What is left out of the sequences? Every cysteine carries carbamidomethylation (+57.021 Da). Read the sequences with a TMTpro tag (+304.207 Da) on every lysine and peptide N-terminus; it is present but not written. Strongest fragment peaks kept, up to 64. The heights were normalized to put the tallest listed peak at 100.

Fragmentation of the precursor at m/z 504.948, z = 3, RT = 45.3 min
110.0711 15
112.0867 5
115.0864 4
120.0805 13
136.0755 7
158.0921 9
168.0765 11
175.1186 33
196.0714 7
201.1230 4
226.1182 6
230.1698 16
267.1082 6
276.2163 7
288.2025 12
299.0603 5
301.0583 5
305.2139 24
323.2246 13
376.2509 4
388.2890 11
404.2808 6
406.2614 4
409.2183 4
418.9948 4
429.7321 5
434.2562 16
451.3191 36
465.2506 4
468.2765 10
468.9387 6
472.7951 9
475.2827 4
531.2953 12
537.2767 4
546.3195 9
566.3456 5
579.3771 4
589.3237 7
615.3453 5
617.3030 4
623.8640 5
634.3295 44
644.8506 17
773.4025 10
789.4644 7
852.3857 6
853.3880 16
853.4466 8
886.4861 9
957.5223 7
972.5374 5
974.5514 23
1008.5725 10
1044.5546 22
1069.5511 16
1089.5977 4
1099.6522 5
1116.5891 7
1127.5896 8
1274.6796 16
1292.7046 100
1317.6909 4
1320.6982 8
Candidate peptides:
#1 M(ox)SAIRPQSFR (confidence 99%)
Elemental formula: C59[13C]7H110N18[15N]2O18S
Theoretical neutral mass: 1511.8203 Da
Explained intensity: 34%
Cleavages seen: 6 of 9
Protein match: Prolyl 3-hydroxylase 3 (P3h3, Q8CG70)
Position in protein: 198-207
Precursor neutral mass: 1511.822 Da
Marked peaks:
imm(R-NH3): 112.0867
imm(F): 120.0805
y1-NH3: 158.0921
y1: 175.1186
cleaved tag: 305.2139
y3: 409.2183
b2-CH4SO: 475.2827
y9^2: 531.2953
y4: 537.2767
b3-CH4SO: 546.3195
y5-NH3: 617.3030
y5: 634.3295
y6-NH3: 773.4025
y7-NH3: 886.4861
y8-NH3: 957.5223
y8: 974.5514
y9-NH3: 1044.5546
b9-H2O: 1320.6982

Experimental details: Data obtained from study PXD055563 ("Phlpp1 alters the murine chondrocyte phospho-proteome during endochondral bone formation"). The sample derives from Mus musculus. Experimental condition: material: chondrocytes; extract: total protein (unenriched); fraction: 03. Proteolytic enzyme: trypsin. These spectra were measured on Orbitrap Fusion Lumos.